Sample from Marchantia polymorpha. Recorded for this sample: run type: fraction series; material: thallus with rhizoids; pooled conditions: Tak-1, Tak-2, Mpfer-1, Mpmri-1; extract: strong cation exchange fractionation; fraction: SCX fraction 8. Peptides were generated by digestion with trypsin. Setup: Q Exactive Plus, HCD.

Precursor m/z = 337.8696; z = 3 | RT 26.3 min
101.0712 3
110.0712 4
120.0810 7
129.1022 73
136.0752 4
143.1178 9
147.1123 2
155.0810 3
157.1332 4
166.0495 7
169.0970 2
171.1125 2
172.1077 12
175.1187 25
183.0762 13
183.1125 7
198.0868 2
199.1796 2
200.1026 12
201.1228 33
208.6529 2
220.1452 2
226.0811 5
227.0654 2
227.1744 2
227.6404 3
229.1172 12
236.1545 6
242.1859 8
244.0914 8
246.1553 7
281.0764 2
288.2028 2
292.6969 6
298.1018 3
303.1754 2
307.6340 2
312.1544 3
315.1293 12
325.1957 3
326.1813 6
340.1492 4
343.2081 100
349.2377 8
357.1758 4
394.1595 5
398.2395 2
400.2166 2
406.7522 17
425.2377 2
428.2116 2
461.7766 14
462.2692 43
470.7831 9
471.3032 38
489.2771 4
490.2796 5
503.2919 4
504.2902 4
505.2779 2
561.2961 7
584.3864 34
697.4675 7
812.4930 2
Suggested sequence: AQDILKPAR
Conf.: firm, 99%
Modifications: none
Elemental formula: C44H78N14O13
Calculated monoisotopic mass: 1010.5873 Da
Error: -0.3 ppm
Intensity explained: 72%
Species: Marchantia polymorpha
Order not fixed by the main ion series: none
Fragment matches: [(343.21, "y3"), (462.27, "y8-NH3++"), (471.30, "y4"), (584.39, "y5"), (201.12, "int(DI-CO)"), (175.12, "y1"), (406.75, "y7++"), (461.78, "y8-H2O++"), (183.08, "b2-NH3"), (172.11, "y3++"), (315.13, "b3"), (229.12, "int(DI)"), (200.10, "b2"), (470.78, "y8++"), (244.09, "int(QD)"), (349.24, "y6++"), (242.19, "int(LK)"), (246.16, "y2"), (697.47, "y6"), (292.70, "y5++"), (236.15, "y4++"), (326.18, "y3-NH3"), (357.18, "int(QDI)"), (101.07, "Q immonium"), (325.20, "y3-H2O"), (298.10, "b3-NH3"), (227.64, "y4-NH3++"), (400.22, "a4"), (812.49, "y7"), (199.18, "int(IL-CO)"), (398.24, "y7-NH3++"), (227.17, "int(IL)"), (169.10, "int(PA)"), (428.21, "b4")]